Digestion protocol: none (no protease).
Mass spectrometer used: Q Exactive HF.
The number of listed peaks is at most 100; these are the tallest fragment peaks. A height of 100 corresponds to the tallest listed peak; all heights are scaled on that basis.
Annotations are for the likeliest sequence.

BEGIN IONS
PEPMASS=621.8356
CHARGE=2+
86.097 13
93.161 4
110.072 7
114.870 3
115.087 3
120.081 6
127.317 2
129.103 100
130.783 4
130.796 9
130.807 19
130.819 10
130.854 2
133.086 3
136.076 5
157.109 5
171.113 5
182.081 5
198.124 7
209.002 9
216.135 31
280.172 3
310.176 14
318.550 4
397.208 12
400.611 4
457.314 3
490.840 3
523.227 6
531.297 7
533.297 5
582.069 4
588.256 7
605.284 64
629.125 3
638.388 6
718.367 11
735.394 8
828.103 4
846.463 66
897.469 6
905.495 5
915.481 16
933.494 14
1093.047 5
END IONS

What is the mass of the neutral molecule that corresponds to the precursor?
That works out to 1241.657 Da: (m/z − 1.00728) × 2.

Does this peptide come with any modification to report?
No modification to report.

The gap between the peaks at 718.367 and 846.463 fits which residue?
The peaks are 128.096 apart, matching lysine (K) with residue mass 128.095.

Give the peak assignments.
182.081: y1, 310.176: y2, 397.208: y3, 638.388: y5, 605.284: b4, 718.367: b5, 846.463: b6, 933.494: b7, 531.297: b8^2+, 588.256: b4-NH3, 915.481: b7-H2O, 905.495: a7, 198.124: internal KS-H2O, 216.135: internal KS, 457.314: internal IKSK, 86.097: immonium L/I, 120.081: immonium F, 136.076: immonium Y

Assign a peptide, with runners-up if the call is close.
RFWDIKSKY
Match probability: 99%

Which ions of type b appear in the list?
b4, b5, b6, b7 and b8.

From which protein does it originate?
Histone-lysine N-methyltransferase EHMT2 (EHMT2, Q96KQ7), residues 1157 to 1165.

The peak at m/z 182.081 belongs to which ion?
The peak at m/z 182.081 is y1: the last residue (Y), charge 1+.

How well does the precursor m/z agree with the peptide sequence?
Computed m/z 621.8351, giving +0.8 ppm error.